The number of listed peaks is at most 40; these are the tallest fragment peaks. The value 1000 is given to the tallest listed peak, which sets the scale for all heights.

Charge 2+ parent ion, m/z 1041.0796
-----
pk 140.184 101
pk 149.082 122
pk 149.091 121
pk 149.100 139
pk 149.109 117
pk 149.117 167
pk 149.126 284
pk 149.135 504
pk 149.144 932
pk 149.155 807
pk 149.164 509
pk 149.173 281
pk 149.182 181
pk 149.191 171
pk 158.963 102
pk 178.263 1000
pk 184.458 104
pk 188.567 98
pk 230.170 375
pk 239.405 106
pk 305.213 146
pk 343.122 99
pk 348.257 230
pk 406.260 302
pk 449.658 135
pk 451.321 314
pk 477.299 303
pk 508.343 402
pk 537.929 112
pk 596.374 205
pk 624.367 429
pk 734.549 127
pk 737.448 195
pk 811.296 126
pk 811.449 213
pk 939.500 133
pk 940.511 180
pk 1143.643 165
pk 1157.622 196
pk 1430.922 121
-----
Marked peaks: y1 451.321, y2 508.343, y5 811.449, b1 406.260, b2 477.299, b3 624.367, b4 737.448, b6 939.500, b8 1157.622, a3 596.374, cleaved tag 305.213
Call: (tmtpro)-TAFISDFAITSDGK(tmtpro) [0.99]
Mass error: +5.2 ppm
Share of listed intensity explained: 27%
Backbone bonds with an ion: 9 of 13
From protein: Inter-alpha-trypsin inhibitor heavy chain H1 (Itih1, Q61702)
Location: 91-104
Species: Mus musculus

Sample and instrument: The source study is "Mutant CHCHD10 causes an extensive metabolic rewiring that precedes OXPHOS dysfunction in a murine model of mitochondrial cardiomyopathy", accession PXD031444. The sample under study is from Mus musculus. Protease used: trypsin. Spectra were acquired by HCD fragmentation; the instrument was Orbitrap Fusion Lumos.